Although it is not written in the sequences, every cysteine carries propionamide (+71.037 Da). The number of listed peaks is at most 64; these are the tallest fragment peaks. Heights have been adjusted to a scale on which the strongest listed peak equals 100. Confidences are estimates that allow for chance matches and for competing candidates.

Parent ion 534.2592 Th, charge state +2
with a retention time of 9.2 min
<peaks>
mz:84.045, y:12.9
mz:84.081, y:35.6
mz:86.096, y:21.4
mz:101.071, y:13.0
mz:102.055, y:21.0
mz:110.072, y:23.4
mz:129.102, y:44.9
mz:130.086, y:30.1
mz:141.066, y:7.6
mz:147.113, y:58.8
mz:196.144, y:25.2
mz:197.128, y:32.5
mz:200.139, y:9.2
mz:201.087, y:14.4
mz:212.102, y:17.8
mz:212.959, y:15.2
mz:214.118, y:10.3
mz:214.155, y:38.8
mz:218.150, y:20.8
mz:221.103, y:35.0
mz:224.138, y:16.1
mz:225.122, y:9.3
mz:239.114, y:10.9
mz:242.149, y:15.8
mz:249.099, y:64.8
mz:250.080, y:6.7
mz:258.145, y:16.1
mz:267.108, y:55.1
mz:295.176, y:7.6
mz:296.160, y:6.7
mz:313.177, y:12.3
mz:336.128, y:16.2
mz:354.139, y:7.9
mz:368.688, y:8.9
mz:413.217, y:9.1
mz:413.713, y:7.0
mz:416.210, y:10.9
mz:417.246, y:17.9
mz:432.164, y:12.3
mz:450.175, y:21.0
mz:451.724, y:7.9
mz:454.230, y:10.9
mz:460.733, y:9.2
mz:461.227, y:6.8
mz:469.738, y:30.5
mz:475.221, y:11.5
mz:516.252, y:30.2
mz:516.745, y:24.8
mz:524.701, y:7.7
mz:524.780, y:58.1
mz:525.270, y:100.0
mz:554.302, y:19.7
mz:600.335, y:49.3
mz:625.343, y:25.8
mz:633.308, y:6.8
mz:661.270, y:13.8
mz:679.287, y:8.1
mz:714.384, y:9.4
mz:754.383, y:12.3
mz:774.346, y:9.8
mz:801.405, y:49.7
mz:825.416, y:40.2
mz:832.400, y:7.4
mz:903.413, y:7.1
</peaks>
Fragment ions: [(147.113, "y1"), (600.335, "y5"), (714.384, "y6"), (801.405, "y7"), (469.738, "y8²⁺"), (267.108, "b2"), (354.139, "b3"), (679.287, "b6"), (129.102, "y1-H2O"), (130.086, "y1-NH3"), (258.145, "y2-H2O"), (460.733, "y8-H2O²⁺"), (461.227, "y8-NH3²⁺"), (249.099, "b2-H2O"), (336.128, "b3-H2O"), (450.175, "b4-H2O"), (661.270, "b6-H2O"), (774.346, "b7-H2O"), (102.055, "a1"), (239.114, "a2"), (454.230, "PNLE internal"), (84.045, "immonium E-H2O"), (84.081, "immonium K-NH3"), (86.096, "immonium L/I"), (110.072, "immonium H")]
Matches:
1) EHSNPNLEK - 0.99
PTMs: none | Elemental formula: C44H70N14O17 | Monoisotopic mass: 1066.5043 Da | Precursor mass error: -0.5 ppm | Intensity explained: 46% | Bonds covered: 6 of 8 | From protein: Cytoplasmic dynein 1 heavy chain 1 (DYNC1H1, E1BDX8) | Protein positions: 2009-2017 | Protein's organism: Bos taurus | Observed mass: 1066.504 Da | Stretches of unproven order: P5-N6, L7-E8

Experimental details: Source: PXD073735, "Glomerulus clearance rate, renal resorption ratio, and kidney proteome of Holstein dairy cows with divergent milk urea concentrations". Taxonomy: Bos taurus. Experimental condition: strain: German Holstein; material: kidney cortex and medulla; medium: total mixed ration, 15% crude protein. enzyme=trypsin. Mass spectrometer used: Q Exactive HF.